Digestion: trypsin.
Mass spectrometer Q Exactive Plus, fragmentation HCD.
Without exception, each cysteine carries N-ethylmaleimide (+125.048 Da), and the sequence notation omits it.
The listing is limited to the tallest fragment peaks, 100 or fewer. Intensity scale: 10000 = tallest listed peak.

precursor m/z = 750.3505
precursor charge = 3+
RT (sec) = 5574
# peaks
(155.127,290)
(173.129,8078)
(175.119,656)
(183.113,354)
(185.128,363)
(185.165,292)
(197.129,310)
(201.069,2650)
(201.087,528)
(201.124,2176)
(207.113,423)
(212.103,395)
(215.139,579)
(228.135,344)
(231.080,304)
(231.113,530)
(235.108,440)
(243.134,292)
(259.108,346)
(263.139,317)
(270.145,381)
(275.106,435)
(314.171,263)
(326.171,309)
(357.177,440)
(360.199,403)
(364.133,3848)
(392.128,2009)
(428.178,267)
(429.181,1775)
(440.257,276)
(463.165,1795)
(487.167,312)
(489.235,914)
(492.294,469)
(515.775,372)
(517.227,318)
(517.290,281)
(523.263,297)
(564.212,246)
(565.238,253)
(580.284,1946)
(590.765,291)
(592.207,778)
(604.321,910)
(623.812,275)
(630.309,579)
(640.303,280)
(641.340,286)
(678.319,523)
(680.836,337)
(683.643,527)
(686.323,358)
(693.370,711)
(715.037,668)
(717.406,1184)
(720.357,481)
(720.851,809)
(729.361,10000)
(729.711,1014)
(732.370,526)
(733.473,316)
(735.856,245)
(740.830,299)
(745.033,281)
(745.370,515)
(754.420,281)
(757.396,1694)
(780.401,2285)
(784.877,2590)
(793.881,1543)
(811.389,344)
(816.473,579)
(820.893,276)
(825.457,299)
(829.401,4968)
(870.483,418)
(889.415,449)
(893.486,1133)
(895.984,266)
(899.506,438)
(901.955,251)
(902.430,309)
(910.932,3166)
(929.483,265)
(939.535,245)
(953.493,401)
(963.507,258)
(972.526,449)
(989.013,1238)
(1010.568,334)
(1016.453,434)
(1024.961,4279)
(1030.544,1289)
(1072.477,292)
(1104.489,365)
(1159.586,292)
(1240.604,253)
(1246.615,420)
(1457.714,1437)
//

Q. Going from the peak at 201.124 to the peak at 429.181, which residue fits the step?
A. Taking the difference yields 228.057, in agreement with cysteine (C) with N-ethylmaleimide, residue mass 228.057.

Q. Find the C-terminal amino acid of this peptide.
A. Arginine (R)

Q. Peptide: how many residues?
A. A total of 19 residues.

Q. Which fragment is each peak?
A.
y1+ +R	175.12
y3+ +AN	360.20
y4+ +Y	523.26
y5+ +G	580.28
y6+ +I	693.37
y7+ +S	780.40
y8+ +L	893.49
y9+ +H	1030.54
y9++	515.78
y10+ +E	1159.59
y11+ +S	1246.62
y11++	623.81
y12++ +N	680.84
y13+ +P	1457.71
y13++	729.36
y14++ +E	793.88
y15++ +A	829.40
y16++ +Y	910.93
y17++ +C	1024.96
y17+++	683.64
b2+ +SI	201.12
b3+ +C	429.18
y13-H2O++	720.36
y13-NH3++	720.85
y14-H2O++	784.88
y15-NH3++	820.89
y17-NH3++	1016.45
b2-H2O+	183.11
a2+	173.13
int AE	201.09
int YA-CO	207.11
int PN	212.10
int YA	235.11
int CY-CO	364.13
int CY	392.13
int EPNS	428.18
int CYA	463.17
int PNSEH	565.24
int CYAE	592.21
int PNSEHL	678.32

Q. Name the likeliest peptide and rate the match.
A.
- SICYAEPNSEHLSIGYANR [0.99]